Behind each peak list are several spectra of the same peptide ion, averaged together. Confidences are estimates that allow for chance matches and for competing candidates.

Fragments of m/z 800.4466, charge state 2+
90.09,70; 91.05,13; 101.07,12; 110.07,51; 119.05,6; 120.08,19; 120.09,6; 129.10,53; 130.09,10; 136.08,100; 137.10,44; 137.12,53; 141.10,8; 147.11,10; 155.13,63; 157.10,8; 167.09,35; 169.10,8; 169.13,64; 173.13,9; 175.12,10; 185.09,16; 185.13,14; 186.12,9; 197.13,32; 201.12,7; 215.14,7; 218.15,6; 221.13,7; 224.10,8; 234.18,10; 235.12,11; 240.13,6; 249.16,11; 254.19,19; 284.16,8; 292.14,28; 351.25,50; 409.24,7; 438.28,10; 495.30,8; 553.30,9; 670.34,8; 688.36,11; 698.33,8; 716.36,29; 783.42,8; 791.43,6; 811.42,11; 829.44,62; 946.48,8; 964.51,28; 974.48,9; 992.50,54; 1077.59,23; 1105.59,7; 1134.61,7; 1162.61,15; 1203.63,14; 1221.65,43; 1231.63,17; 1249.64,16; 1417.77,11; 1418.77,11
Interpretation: R[+10.0083]LESGYLYLGSPVK[+8.0142] (confidence 99%)
Calculated monoisotopic mass: 1598.8787 Da; Share of listed intensity explained: 48%; Bond coverage: 10 of 13; Source protein: Protein YrdA (yrdA, P0A9W9); Position in protein: 135-148; Taxon: Escherichia coli; Stretches of unproven order: R1-E3, S4-G5
Assignments: {"y1+": 155.13, "y2+": 254.19, "y3+": 351.25, "y4+": 438.28, "y5+": 495.30, "b3+": 409.24, "b5+": 553.30, "b6+": 716.36, "b7+": 829.44, "b8+": 992.50, "b9+": 1105.59, "b10+": 1162.61, "b11+": 1249.64, "y1-H2O+": 137.12, "b11-H2O+": 1231.63, "a6+": 688.36, "a8+": 964.51, "a9+": 1077.59, "a10+": 1134.61, "a11+": 1221.65, "parent-H2O++": 791.43, "int(SPV)": 284.16, "immonium Y": 136.08}

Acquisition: Origin (species): Escherichia coli. MS/MS fragmentation: HCD.